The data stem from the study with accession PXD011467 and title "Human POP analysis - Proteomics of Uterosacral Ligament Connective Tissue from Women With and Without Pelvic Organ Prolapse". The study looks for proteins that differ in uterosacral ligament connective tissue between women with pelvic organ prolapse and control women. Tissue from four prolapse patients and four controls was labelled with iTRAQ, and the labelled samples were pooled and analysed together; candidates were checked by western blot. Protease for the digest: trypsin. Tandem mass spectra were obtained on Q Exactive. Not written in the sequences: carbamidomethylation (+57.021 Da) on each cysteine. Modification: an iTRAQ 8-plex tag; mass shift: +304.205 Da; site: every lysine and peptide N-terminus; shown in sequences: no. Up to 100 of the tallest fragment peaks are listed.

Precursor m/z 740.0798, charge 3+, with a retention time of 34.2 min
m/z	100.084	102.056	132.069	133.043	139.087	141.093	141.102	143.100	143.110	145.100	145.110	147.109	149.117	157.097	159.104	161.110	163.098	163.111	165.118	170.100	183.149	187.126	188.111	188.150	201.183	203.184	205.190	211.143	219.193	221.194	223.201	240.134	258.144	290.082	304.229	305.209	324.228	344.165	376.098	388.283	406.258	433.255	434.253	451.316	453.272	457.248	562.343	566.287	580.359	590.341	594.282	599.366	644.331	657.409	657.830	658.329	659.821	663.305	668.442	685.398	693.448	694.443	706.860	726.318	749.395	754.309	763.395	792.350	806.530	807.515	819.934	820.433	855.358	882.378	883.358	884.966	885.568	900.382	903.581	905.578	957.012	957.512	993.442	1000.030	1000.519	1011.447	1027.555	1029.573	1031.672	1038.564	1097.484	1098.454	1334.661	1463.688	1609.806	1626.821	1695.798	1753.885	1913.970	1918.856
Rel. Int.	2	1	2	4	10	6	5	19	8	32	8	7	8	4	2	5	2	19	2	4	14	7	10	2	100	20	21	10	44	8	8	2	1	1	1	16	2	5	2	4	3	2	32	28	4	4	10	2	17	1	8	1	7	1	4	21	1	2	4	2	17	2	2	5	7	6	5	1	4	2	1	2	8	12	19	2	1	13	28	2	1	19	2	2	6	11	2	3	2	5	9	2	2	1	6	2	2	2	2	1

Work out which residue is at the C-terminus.
The residue is lysine (K).

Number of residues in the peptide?
Its length is 10 residues.

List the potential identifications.
ECCEKPLLEK
Posterior probability: 0.99

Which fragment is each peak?
imm. E (102.056), imm. C(cam) (133.043), intact tag (305.209), internal PLL (324.228), a1 (406.258), b1 (434.253), y1 (451.316), internal PLLE (453.272), y2-H2O (562.343), a2 (566.287), y2 (580.359), b2 (594.282), b5^2 (658.329), y6^2 (668.442), y3 (693.448), b6^2 (706.860), a3 (726.318), b3 (754.309), b7^2 (763.395), y4 (806.530), b8^2 (819.934), b8^2 13C (820.433), a4 (855.358), b4 (883.358), y5-H2O (885.568), y5 (903.581)